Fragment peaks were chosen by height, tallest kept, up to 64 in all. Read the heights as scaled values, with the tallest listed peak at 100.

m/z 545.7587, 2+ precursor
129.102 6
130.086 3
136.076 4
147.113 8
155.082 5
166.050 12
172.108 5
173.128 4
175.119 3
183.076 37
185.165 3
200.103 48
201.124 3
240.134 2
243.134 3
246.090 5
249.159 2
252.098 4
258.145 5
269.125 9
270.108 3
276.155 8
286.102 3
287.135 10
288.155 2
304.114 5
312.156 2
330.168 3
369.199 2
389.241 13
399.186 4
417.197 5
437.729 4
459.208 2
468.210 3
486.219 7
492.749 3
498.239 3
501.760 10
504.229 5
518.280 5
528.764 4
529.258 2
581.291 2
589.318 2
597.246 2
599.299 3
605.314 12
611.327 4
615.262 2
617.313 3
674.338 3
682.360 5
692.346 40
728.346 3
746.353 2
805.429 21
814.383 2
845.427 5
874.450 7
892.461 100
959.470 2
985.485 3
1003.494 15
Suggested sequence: MNYAIEHGR
Probability correct: 90%
Could also be: none found
Molecular formula: C46H71N15O14S | Precursor mass error: +0.3 ppm | Share of listed intensity explained: 6% | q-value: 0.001
Assignments: 175.119 [y1+]; 369.199 [y3+]; 498.239 [y4+]; 611.327 [y5+]; 682.360 [y6+]; 845.427 [y7+]; 959.470 [y8+]; 246.090 [b2+]; 136.076 [imm. Y]

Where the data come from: Conditions of this sample: organism: Metallosphaera javensis; material: whole cells; treatment: none (host monoculture). Digestion of the proteins employed trypsin. Precursors were fragmented using HCD; instrument: Orbitrap Exploris 480.